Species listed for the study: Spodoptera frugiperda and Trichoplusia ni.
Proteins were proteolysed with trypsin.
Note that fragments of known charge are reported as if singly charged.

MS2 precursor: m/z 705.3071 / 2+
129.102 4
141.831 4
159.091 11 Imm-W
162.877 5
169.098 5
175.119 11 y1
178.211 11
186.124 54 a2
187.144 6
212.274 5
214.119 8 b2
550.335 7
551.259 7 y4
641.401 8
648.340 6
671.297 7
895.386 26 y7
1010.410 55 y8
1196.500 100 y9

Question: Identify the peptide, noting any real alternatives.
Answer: NVWDENTFNDR
Assignment confidence: 0.99

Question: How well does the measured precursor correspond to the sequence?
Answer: Calculated m/z 705.3077 implies an error of -0.8 ppm.

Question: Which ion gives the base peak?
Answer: The ion y9 gives the peak at m/z 1196.500; it corresponds to the last 9 residues (WDENTFNDR), charge 1+.

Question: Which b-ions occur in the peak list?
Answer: b2.